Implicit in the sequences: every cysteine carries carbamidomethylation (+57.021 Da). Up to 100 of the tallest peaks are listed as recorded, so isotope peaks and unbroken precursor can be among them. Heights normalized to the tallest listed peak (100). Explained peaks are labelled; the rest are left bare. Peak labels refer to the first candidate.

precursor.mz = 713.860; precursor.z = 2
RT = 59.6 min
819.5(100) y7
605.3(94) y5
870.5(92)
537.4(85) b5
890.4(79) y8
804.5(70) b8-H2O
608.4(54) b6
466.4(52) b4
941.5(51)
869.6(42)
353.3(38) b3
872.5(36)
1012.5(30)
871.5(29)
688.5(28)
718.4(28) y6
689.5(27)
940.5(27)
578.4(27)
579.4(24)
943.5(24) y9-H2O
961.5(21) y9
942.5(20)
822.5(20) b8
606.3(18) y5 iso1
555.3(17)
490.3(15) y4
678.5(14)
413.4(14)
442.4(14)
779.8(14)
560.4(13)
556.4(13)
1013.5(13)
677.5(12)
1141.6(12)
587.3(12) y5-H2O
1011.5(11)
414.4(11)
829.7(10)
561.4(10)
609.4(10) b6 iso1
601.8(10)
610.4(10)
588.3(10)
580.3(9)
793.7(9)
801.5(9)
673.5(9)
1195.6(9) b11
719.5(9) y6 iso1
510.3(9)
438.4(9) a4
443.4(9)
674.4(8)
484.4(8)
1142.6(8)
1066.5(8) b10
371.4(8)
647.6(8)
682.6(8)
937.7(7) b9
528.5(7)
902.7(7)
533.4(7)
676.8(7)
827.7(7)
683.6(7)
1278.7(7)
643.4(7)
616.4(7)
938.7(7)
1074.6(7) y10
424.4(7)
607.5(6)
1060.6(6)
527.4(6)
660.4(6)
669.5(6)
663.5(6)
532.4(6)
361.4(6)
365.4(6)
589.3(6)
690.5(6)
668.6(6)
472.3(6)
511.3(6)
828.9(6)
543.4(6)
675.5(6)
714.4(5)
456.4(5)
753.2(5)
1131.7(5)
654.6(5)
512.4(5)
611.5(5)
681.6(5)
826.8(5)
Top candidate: [Gln->pyro-Glu]-QIQLAATLDEEGR (confidence 0.99)
Modifications: cyclisation to pyroglutamate on the N-terminus | Monoisotopic mass: 1425.7100 Da | Source protein: NADH dehydrogenase (ndh, Q88Q70) | Location: 90-102 | Precursor neutral mass: 1425.705 Da

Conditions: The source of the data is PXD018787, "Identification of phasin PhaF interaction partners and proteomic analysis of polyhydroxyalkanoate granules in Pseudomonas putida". The sample comes from Pseudomonas putida KT2440. Protease used: trypsin. Measured on LTQ Orbitrap Velos (CID). Low-resolution MS/MS; allow 0.5 m/z on fragment masses.